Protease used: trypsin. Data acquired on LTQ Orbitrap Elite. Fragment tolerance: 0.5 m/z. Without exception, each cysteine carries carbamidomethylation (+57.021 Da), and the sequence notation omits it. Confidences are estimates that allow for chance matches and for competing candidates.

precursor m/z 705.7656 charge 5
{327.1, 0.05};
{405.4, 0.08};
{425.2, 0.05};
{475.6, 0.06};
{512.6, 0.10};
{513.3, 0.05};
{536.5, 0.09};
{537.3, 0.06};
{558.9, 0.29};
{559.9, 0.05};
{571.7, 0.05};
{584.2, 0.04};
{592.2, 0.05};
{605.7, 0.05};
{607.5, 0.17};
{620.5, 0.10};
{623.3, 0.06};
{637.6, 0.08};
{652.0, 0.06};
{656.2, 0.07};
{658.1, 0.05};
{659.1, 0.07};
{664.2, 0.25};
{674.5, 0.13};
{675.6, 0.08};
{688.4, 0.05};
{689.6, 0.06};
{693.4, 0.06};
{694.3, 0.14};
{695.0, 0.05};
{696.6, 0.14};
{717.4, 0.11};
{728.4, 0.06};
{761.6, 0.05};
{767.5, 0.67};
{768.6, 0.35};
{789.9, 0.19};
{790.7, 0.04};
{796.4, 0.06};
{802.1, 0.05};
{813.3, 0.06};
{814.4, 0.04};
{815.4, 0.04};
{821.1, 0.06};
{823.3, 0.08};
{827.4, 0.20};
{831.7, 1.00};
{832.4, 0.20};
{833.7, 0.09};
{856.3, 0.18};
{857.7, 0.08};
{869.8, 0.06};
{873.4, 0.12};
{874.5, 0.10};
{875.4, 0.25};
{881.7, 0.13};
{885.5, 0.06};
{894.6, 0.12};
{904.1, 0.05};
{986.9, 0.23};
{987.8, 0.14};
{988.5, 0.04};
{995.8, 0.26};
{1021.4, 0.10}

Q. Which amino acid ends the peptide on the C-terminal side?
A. Residue: serine (S).

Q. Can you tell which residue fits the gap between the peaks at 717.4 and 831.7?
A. The gap is 114.3, which matches asparagine (N), residue mass 114.0.

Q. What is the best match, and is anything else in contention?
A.
- NLVLHSARPGAPPPQPLDLQHGAQAGANTRPCPS (99%)

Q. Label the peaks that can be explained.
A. 327.1 b3+ | 558.9 b11++ | 607.5 b12++ | 664.2 y19+++ or b6+ | 717.4 y6+ | 789.9 b23+++ | 831.7 y7+ | 875.4 b26+++ | 881.7 y17-H2O++ | 885.5 y8-NH3+ | 995.8 y19++

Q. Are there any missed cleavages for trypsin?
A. No.

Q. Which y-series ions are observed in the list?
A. y6, y7 and y19.